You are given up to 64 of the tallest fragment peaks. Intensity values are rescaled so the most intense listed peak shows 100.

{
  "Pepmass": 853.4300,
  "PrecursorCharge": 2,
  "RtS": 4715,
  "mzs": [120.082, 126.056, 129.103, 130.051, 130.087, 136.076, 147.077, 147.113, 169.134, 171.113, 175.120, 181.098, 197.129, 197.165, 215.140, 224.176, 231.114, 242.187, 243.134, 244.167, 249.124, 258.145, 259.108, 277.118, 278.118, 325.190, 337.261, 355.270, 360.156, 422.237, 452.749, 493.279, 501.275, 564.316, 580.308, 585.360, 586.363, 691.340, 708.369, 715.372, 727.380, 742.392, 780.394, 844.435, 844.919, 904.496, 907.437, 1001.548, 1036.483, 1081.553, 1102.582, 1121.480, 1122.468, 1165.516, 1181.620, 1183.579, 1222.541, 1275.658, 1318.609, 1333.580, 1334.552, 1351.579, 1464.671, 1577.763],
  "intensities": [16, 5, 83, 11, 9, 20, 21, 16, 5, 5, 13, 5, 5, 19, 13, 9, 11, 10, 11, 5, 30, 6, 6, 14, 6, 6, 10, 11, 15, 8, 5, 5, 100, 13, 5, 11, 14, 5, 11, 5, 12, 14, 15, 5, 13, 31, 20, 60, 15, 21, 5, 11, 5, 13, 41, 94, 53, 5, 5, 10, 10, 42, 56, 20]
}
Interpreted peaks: 147.077 y(1), 278.118 y(2), 907.437 y(8), 1036.483 y(9), 1165.516 y(10), 1222.541 y(11), 1351.579 y(12), 1464.671 y(13), 1577.763 y(14), 242.187 b(2), 355.270 b(3), 780.394 b(14)++, 130.051 y(1)-NH3, 1333.580 y(12)-H2O, 1334.552 y(12)-NH3, 224.176 b(2)-H2O, 337.261 b(3)-H2O, 844.435 prec-H2O++, 844.919 prec-NH3++
Leading candidate: KLLEGEESRLESGMQ [secure, 99%]
PTMs: none
Elemental formula: C70H120N20O27S
Calculated mass: 1704.8352 Da
Precursor error: +6.0 ppm
Species: Homo sapiens
Residues the ladder does not order: S8-G13

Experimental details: Sampled organism(s): Homo sapiens. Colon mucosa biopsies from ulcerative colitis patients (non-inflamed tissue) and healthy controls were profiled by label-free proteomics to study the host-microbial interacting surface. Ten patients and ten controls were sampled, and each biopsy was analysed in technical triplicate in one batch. Conditions of this sample: material: colon mucosa biopsy (sigmoid); clinical group: healthy control; method: nanoLC C18, Q Exactive Plus, positive DDA, label-free. Fragmentation method: HCD.